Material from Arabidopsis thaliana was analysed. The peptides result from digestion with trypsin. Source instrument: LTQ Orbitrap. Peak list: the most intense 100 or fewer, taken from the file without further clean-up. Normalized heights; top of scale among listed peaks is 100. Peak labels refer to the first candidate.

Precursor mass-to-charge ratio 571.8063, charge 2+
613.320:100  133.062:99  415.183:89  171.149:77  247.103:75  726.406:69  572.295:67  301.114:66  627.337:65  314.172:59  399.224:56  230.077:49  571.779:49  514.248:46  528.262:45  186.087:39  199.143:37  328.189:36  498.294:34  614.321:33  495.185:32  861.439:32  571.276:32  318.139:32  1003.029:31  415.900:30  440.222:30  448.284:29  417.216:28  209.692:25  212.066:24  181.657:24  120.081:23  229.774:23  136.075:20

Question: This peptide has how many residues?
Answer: It has 11 residues.

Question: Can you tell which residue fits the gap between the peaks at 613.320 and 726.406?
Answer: The separation is 113.086, consistent with leucine or isoleucine (L/I) at residue mass 113.084.

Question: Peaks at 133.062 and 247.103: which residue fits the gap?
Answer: They sit 114.041 apart, and that matches asparagine (N) (residue mass 114.043).

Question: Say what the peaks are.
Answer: 133.06 = y1 +N, 247.10 = y2 +N, 318.14 = y3 +A, 417.22 = y4 +V, 199.14 = b2 +VV, 314.17 = b3 +D, 498.29 = b5 +LA, 613.32 = b6 +D, 726.41 = b7 +I, 230.08 = y2-NH3, 301.11 = y3-NH3, 171.15 = a2, 186.09 = internal AN, 328.19 = internal VDL, 399.22 = internal VDLA, 415.18 = internal DLAD, 614.32 = b6 iso1

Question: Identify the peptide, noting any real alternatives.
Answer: VVDLADIVANN
Est. probability: 0.99

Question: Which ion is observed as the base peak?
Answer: It is b6 at m/z 613.320: the first 6 residues (VVDLAD), charge 1+.